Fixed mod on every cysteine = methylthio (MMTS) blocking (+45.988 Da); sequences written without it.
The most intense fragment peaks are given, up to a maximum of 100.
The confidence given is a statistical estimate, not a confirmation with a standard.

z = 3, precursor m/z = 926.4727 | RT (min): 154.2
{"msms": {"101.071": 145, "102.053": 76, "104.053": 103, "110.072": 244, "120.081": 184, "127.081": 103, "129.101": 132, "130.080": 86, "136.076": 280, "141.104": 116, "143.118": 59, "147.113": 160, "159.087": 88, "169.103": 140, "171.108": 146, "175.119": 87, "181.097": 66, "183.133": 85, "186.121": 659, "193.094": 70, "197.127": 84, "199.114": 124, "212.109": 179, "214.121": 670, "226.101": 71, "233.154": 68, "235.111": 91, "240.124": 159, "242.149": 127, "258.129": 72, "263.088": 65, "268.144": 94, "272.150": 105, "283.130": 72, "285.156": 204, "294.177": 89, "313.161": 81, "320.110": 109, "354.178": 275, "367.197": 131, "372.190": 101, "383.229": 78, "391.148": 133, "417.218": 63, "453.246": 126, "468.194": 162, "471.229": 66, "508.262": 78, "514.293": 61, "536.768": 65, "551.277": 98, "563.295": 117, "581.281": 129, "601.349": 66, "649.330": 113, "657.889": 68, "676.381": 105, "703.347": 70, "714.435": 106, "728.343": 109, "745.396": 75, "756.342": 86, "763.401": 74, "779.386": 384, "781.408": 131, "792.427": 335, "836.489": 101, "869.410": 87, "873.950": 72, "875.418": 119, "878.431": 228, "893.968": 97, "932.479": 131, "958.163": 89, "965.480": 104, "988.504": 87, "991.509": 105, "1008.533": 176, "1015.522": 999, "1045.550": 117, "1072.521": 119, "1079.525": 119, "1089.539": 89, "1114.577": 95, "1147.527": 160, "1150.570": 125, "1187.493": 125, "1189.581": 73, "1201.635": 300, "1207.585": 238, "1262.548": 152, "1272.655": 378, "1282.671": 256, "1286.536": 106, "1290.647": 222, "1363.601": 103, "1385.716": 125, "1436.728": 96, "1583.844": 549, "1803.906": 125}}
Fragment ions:
- 147.113: y1
- 367.197: y3
- 781.408: y7
- 1015.522: y9
- 508.262: y9²⁺
- 1114.577: y10
- 1201.635: y11
- 1272.655: y12
- 1385.716: y13
- 1583.844: y15
- 792.427: y15²⁺
- 873.950: y16²⁺
- 1803.906: y17
- 1282.671: y24²⁺
- 214.121: b2
- 285.156: b3
- 372.190: b4
- 129.101: y1-H2O
- 763.401: y7-H2O
- 893.968: y17-NH3²⁺
- 354.178: b4-H2O
- 453.246: b5-H2O
- 186.121: a2
- 197.127: int VP
- 242.149: int LQ
- 263.088: int CL
- 383.229: int PTIA
- 391.148: int CLQ
- 649.330: int PHSIVN(deam)
- 101.071: imm(Q)
- 110.072: imm(H)
- 136.076: imm(Y)
ID: NVASVCLQIGYPTIASVPHSIVN(deam)GYK
Chance of being right: 95%
Modifications: deamidation on N23
Molecular formula: C124H197N31O37S2
Calculated mass: 2776.3928 Da
Precursor error: +1.2 ppm
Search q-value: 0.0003
From protein: Large ribosomal subunit protein uL10 (RPLP0, P47826)
Residues: 221-246
Species: Gallus gallus

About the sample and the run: Derived from Gallus gallus. Experimental condition: strain: specific-pathogen-free White Leghorn; material: spleen; time: 4 days post-infection. Digest: trypsin. Recorded on Q Exactive.